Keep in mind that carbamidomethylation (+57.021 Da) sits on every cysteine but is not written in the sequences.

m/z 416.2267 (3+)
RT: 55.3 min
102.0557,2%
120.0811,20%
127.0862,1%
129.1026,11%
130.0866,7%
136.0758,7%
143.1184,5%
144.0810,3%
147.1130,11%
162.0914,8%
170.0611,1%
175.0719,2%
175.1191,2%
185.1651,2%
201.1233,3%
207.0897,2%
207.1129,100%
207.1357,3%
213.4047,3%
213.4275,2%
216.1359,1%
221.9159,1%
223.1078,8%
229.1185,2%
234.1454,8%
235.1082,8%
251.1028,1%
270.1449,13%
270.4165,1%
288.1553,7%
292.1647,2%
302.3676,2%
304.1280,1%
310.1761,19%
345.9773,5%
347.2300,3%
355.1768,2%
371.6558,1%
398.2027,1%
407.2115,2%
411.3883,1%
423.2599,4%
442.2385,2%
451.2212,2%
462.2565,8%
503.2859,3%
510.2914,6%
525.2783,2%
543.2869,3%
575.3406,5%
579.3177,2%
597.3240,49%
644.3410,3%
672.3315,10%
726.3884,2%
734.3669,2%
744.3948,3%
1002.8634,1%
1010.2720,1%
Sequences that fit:
- GLRDTEIDLSK, 0.99
Calculated monoisotopic mass: 1245.6565 Da
Precursor mass error: +1.4 ppm
Share of listed intensity explained: 20%
Precursor neutral mass: 1245.658 Da
Fragment ions:
m/z 102.06: immonium E
m/z 129.10: y1-H2O
m/z 130.09: y1-NH3
m/z 143.12: a2
m/z 147.11: y1
m/z 216.14: y2-H2O
m/z 234.15: y2
m/z 347.23: y3
m/z 442.24: b4
m/z 462.26: y4
m/z 525.28: b5-H2O
m/z 543.29: b5
m/z 575.34: y5
m/z 644.34: a6
m/z 672.33: b6
Likely interfering peptide: SFSSLYK, 2+, precursor 416.22. Ions: b2 235.11, y2 310.18, y3 423.26, y4 510.29, y5 597.32, y6 744.39

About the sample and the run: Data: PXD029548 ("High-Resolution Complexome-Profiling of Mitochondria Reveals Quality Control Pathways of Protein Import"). Sample source (organism): Saccharomyces cerevisiae. Conditions of this sample: material: isolated mitochondria; extract: digitonin-solubilised protein complexes, blue native gel slice; fraction: gel slice 113. The proteins were cleaved with trypsin. Data were collected on Orbitrap Exploris 480.